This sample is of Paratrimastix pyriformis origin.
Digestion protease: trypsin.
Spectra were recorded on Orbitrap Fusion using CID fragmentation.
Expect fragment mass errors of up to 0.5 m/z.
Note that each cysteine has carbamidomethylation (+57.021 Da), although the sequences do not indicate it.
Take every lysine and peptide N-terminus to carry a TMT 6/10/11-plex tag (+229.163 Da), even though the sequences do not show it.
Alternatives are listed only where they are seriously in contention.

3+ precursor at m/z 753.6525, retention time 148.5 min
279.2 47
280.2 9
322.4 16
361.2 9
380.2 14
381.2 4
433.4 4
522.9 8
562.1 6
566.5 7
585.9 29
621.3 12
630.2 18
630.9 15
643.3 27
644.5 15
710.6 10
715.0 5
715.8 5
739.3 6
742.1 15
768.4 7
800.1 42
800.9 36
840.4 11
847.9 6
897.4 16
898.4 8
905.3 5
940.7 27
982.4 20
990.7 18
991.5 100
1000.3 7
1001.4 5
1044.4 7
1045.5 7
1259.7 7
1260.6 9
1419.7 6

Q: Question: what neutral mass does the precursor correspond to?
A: In daltons, 2257.936, from (m/z − 1.00728) × 3.

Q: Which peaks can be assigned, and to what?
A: y(2) (279.2); y(3) (380.2); y(8) (840.4); y(9) (1000.3); b(1) (361.2); b(3) (621.3); b(4) (768.4); b(5) (897.4); b(6) (1044.4); b(6)²⁺ (522.9); b(9) (1259.7); b(9)²⁺ (630.2); b(10) (1419.7); b(10)²⁺ (710.6); b(15)²⁺ (940.7); b(16)²⁺ (990.7); y(3) iso1 (381.2); b(5) iso1 (898.4); y(9) iso1 (1001.4)

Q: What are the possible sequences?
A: MPYFEFSGACGGCGETPY - very strong, 99%